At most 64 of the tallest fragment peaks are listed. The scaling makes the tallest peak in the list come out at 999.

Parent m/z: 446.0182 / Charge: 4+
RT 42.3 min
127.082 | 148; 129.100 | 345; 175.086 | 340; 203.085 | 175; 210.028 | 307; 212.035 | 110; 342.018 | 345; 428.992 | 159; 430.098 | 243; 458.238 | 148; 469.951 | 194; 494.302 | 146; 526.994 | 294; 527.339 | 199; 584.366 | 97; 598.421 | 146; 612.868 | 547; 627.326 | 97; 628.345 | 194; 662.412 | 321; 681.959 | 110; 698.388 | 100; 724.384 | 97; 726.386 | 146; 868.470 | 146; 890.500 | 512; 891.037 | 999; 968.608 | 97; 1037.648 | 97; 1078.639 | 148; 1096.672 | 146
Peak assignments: y1-H2O at 129.100 | a2 at 175.086 | b2 at 203.085 | b5 at 458.238 | y16³⁺ at 526.994 | y11²⁺ at 584.366 | y5 at 598.421 | y12²⁺ at 612.868 | y13²⁺ at 662.412 | b9-H2O at 724.384 | y10 at 1096.672
Suggested sequence: AMVGVVGAGGRIDKPILK
Probability correct: 0.90
Calculated monoisotopic mass: 1780.0393 Da
Precursor error: +2.5 ppm
Share of listed intensity explained: 37%
Backbone bonds with an ion: 6 of 17
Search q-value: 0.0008

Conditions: The proteins underwent trypsin digestion.